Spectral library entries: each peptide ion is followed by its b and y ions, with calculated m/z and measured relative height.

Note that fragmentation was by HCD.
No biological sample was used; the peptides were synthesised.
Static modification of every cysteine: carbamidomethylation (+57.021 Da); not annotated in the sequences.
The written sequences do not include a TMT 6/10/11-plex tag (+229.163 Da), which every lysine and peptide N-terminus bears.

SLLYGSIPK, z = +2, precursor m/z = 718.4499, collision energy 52
mz[317.202] = 100 b_1
mz[376.276] = 15 y_1
mz[430.286] = 50 b_2
mz[473.328] = 27 y_2
mz[543.370] = 21 b_3
mz[706.434] = 4 b_4
mz[763.455] = 5 b_5
mz[850.487] = 1 b_6

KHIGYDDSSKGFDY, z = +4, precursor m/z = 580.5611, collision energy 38
mz[182.081] = 100 y_1
mz[279.862] = 4 b_3³⁺
mz[294.218] = 18 b_1²⁺
mz[297.108] = 48 y_2
mz[298.869] = 10 b_4³⁺
mz[353.223] = 4 b_5³⁺
mz[362.747] = 81 b_2²⁺
mz[391.566] = 27 b_6³⁺
mz[419.289] = 52 b_3²⁺
mz[429.908] = 34 b_7³⁺
mz[447.800] = 50 b_4²⁺
mz[458.919] = 8 b_8³⁺
mz[529.332] = 18 b_5²⁺
mz[586.845] = 64 b_6²⁺
mz[587.428] = 9 b_1
mz[607.015] = 48 b_10³⁺
mz[626.023] = 84 b_11³⁺
mz[644.359] = 81 b_7²⁺
mz[675.045] = 14 b_12³⁺
mz[687.875] = 9 b_8²⁺
mz[713.388] = 48 b_13³⁺
mz[724.487] = 9 b_2

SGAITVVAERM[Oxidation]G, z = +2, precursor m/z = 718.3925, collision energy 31
mz[445.261] = 33 b_3
mz[558.345] = 33 b_4
mz[607.359] = 100 b_10²⁺
mz[758.461] = 33 b_6
mz[857.529] = 33 b_7

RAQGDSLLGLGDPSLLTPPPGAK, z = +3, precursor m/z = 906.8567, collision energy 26
mz[301.197] = 5 y_4²⁺
mz[349.724] = 13 y_5²⁺
mz[376.276] = 2 y_1
mz[379.211] = 4 b_5²⁺
mz[398.250] = 100 y_6²⁺
mz[448.774] = 8 y_7²⁺
mz[535.811] = 2 b_8²⁺
mz[564.322] = 1 b_9²⁺
mz[601.387] = 10 y_4
mz[620.864] = 3 b_10²⁺
mz[653.900] = 3 y_11²⁺
mz[698.440] = 15 y_5
mz[706.888] = 64 b_12²⁺
mz[755.415] = 1 b_13²⁺
mz[757.415] = 3 b_5
mz[795.493] = 74 y_6
mz[798.931] = 7 b_14²⁺
mz[824.977] = 1 y_15²⁺
mz[855.473] = 19 b_15²⁺
mz[896.540] = 15 y_7
mz[912.015] = 31 b_16²⁺
mz[962.539] = 67 b_17²⁺
mz[1009.624] = 4 y_8
mz[1011.065] = 3 b_18²⁺
mz[1070.616] = 2 b_8
mz[1240.721] = 1 b_10
mz[1306.793] = 6 y_11
mz[1412.770] = 5 b_12
mz[1924.070] = 2 b_17

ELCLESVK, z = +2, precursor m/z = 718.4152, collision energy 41
mz[359.213] = 100 b_1
mz[376.276] = 93 y_1
mz[472.297] = 45 b_2
mz[475.344] = 20 y_2
mz[562.376] = 54 y_3
mz[632.328] = 68 b_3
mz[691.419] = 33 y_4
mz[745.412] = 31 b_4
mz[804.503] = 22 y_5
mz[874.454] = 54 b_5
mz[961.486] = 38 b_6
mz[964.534] = 26 y_6
mz[1060.555] = 13 b_7
mz[1077.618] = 21 y_7

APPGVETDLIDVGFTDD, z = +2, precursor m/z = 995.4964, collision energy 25
mz[301.207] = 51 b_1
mz[350.119] = 50 y_3
mz[497.188] = 15 y_4
mz[554.209] = 37 y_5
mz[651.403] = 28 b_5
mz[653.278] = 20 y_6
mz[768.305] = 18 y_7
mz[780.445] = 20 b_6
mz[881.493] = 6 b_7
mz[996.520] = 36 b_8
mz[1109.604] = 38 b_9
mz[1222.688] = 75 b_10
mz[1337.715] = 55 b_11
mz[1436.783] = 100 b_12
mz[1493.805] = 15 b_13

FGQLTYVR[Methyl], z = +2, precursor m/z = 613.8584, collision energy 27
mz[189.135] = 100 y_1
mz[288.203] = 5 y_2
mz[377.239] = 25 b_1
mz[434.260] = 6 b_2
mz[451.266] = 4 y_3
mz[552.314] = 5 y_4
mz[562.319] = 12 b_3
mz[665.398] = 4 y_5
mz[675.403] = 8 b_4
mz[776.450] = 7 b_5
mz[850.478] = 8 y_7
mz[939.514] = 8 b_6
mz[1038.582] = 6 b_7

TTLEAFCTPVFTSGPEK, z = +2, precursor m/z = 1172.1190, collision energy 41
mz[331.218] = 64 b_1
mz[376.276] = 80 y_1
mz[432.266] = 83 b_2
mz[505.318] = 3 y_2
mz[545.350] = 47 b_3
mz[602.371] = 39 y_3
mz[659.393] = 42 y_4
mz[674.392] = 100 b_4
mz[745.429] = 54 b_5
mz[746.425] = 58 y_5
mz[847.472] = 13 y_6
mz[892.498] = 16 b_6
mz[994.541] = 8 y_7
mz[1052.528] = 7 b_7
mz[1153.576] = 3 b_8
mz[1190.662] = 5 y_9

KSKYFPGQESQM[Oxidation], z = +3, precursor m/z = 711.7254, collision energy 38
mz[166.053] = 93 y_1
mz[294.112] = 8 y_2
mz[294.218] = 7 b_1²⁺
mz[381.144] = 8 y_3
mz[516.363] = 21 b_3²⁺
mz[587.428] = 15 b_1
mz[597.894] = 50 b_4²⁺
mz[671.429] = 100 b_5²⁺
mz[719.955] = 8 b_6²⁺
mz[748.466] = 41 b_7²⁺
mz[812.495] = 49 b_8²⁺
mz[877.016] = 41 b_9²⁺
mz[920.532] = 12 b_10²⁺
mz[984.562] = 4 b_11²⁺
mz[1194.781] = 4 b_4
mz[1341.850] = 6 b_5

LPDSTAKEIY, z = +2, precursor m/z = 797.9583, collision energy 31
mz[343.254] = 52 b_1
mz[555.334] = 23 b_3
mz[586.358] = 7 b_7²⁺
mz[626.835] = 5 y_9²⁺
mz[642.366] = 2 b_4
mz[650.879] = 31 b_8²⁺
mz[707.421] = 26 b_9²⁺
mz[743.414] = 2 b_5
mz[781.466] = 6 y_4
mz[814.451] = 3 b_6
mz[852.503] = 5 y_5
mz[953.551] = 4 y_6
mz[1040.583] = 31 y_7
mz[1155.609] = 3 y_8
mz[1252.662] = 100 y_9

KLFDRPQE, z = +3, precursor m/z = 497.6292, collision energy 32
mz[148.060] = 9 y_1
mz[276.119] = 3 y_2
mz[294.218] = 31 b_1²⁺
mz[350.760] = 30 b_2²⁺
mz[373.172] = 30 y_3
mz[424.294] = 23 b_3²⁺
mz[481.807] = 100 b_4²⁺
mz[529.273] = 40 y_4
mz[559.858] = 21 b_5²⁺
mz[608.384] = 14 b_6²⁺
mz[644.300] = 8 y_5
mz[791.368] = 12 y_6
mz[904.452] = 16 y_7